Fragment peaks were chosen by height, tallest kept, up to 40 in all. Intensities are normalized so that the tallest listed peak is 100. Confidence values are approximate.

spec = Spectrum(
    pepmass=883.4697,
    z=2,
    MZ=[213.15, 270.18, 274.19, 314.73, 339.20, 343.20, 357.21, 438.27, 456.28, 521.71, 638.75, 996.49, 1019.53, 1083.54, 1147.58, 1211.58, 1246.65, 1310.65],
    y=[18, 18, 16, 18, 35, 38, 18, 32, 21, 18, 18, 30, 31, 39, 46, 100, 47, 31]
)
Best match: VSVGIVGASGYGGM[Oxidation]QLVR, 0.90
Monoisotopic mass: 1764.9193 Da
Explained intensity: 82%
Bond coverage: 6 of 17
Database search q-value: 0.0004
Source protein: N-acetyl-gamma-glutamyl-phosphate reductase (argC, B1XIA1)
Neutral mass: 1764.925 Da
Order not shown by the fragments: V1-G4, G7-A8, G10-L16, V17-R18
Ions assigned: int VGI = 270.18; y2 = 274.19; b4 = 343.20; int SVGI = 357.21; b5-H2O = 438.27; b5 = 456.28; y9 = 996.49; y10-CH4SO = 1019.53; y10 = 1083.54; y12-CH4SO = 1147.58; y12 = 1211.58; y13-CH4SO = 1246.65; y13 = 1310.65

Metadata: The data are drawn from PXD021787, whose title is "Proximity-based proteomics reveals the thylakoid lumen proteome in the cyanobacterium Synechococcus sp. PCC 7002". The study covers Synechococcus sp. and Picosynechococcus sp. PCC 7002. APEX2 proximity labelling was used to map the thylakoid lumen proteome of the cyanobacterium Synechococcus sp. PCC 7002. Biotinylated proteins from cells expressing lumen-targeted PsbU-APEX2 were compared with those from cells expressing cytoplasmic GFP-APEX2 (two independent samples each) by label-free proteomics. The sample: strain: PCC 7002; material: cells; medium: A+ medium, 37 °C, continuous light; treatment: biotin-phenol 2.5 mM 30 min then H2O2 10 mM 1 min (APEX2 labelling); extract: streptavidin enrichment of biotinylated proteins, on-bead trypsin digest. enzyme=trypsin. Acquired on Q Exactive HF-X. The peak lists were processed by MaxQuant, which moves fragments of known charge to their 1+ m/z.